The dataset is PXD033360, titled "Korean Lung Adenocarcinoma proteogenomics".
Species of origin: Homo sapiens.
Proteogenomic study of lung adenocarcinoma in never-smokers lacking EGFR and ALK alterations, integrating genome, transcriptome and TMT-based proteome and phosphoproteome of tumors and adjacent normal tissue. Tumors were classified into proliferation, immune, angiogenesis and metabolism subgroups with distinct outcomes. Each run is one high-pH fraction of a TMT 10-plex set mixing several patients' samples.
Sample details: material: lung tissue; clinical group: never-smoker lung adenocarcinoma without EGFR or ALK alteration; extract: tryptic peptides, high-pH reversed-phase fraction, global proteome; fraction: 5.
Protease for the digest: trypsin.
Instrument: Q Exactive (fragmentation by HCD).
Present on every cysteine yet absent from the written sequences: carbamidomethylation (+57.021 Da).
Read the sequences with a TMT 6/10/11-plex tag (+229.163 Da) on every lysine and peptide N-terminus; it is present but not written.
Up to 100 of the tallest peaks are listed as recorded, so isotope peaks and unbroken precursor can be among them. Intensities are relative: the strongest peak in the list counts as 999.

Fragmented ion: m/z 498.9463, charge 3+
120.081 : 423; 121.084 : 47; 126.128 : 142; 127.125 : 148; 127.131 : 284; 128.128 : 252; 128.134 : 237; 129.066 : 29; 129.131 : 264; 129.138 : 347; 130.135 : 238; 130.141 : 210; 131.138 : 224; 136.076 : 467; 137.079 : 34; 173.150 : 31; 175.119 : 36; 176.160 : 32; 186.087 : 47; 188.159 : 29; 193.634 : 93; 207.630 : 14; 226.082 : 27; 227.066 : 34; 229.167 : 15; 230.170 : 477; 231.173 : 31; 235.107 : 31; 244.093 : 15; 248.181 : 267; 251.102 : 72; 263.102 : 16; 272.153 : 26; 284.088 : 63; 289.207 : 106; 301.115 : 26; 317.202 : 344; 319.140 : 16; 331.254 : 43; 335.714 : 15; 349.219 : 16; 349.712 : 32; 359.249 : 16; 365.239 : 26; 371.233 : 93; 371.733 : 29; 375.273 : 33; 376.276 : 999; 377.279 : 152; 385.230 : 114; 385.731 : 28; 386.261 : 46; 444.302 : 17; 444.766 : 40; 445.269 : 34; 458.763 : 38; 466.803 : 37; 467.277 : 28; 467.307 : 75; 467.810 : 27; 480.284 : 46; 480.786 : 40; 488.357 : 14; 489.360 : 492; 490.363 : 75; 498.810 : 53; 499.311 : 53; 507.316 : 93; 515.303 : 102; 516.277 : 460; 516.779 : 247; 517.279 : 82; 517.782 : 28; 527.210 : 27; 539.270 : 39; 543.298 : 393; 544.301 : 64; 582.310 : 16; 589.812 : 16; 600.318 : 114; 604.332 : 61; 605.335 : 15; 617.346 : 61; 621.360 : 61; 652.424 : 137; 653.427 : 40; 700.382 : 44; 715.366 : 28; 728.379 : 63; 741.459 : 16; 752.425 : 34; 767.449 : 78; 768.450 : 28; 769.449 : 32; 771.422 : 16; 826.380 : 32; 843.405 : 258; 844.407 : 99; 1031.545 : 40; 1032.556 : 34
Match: SPEGQDYLK
Confidence: 99%
Lower-ranked matches: none
Error: +2.6 ppm
Bonds covered: 7 of 8
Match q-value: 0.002
Protein: RNA-splicing ligase RtcB homolog (RTCB, Q9Y3I0)
Residues: 300-308
Taxon: Homo sapiens
Precursor neutral mass: 1493.817 Da
Specificity: one end was not made by the enzyme
Order not shown by the fragments: P2-E3
Labelled peaks: 126.128 is tag reporter, 127.125 is tag reporter, 127.131 is tag reporter, 128.128 is tag reporter, 128.134 is tag reporter, 129.131 is tag reporter, 129.138 is tag reporter, 130.135 is tag reporter, 130.141 is tag reporter, 131.138 is tag reporter, 136.076 is Imm-Y, 137.079 is Imm-Y isotope, 186.087 is internal GQ, 230.170 is whole tag, 231.173 is whole tag isotope, 244.093 is internal QD, 289.207 is a(1), 301.115 is internal GQD, 317.202 is b(1), 359.249 is y(1)-NH3, 376.276 is y(1), 377.279 is y(1) isotope, 386.261 is a(2), 489.360 is y(2), 490.363 is y(2) isotope, 515.303 is a(3), 527.210 is internal PEGQD, 543.298 is b(3), 544.301 is b(3) isotope, 582.310 is b(4)-H2O, 589.812 is y(8)++, 600.318 is b(4), 652.424 is y(3), 653.427 is y(3) isotope, 700.382 is a(5), 728.379 is b(5), 767.449 is y(4), 768.450 is y(4) isotope, 826.380 is b(6)-NH3, 843.405 is b(6), 844.407 is b(6) isotope